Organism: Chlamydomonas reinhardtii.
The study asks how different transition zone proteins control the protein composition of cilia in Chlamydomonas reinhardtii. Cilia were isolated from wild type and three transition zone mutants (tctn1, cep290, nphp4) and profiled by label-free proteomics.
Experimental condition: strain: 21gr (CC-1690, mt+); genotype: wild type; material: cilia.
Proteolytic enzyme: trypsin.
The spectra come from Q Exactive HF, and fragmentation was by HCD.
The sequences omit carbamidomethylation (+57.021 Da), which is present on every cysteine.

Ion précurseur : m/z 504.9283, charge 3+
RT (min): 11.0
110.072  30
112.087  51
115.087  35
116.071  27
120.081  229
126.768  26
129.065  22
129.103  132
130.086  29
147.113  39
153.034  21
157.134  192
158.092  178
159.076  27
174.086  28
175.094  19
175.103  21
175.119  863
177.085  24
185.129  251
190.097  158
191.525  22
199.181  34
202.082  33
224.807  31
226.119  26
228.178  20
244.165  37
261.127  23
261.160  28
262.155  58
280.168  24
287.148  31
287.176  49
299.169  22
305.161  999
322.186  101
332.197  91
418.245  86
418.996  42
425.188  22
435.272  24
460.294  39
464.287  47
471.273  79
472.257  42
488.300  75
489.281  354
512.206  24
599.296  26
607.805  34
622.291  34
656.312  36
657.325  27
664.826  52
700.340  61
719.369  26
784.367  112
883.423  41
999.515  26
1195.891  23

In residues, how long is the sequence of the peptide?
Residues: 14.

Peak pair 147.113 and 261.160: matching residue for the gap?
Measured gap 114.047 versus residue mass 114.043: a match to asparagine (N).

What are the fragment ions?
y1 +K 147.113; y2 +N 261.160; y6 657.325; y8 +WR 999.515; y11++ +SGA 607.805; y12++ +N 664.826; b2 +LA 185.129; b3 +N 299.169; b7 700.340; y1-H2O 129.103; y1-NH3 130.086; y11-NH3++ 599.296; y12-NH3++ 656.312; a2 157.134; imm R-NH3 112.087

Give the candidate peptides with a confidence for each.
{"LANSGAWRPNQGNK": "99%"}

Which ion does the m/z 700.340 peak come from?
That peak, m/z 700.340, is b7: the first 7 residues (LANSGAW), charge 1+.

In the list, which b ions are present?
b2, b3 and b7.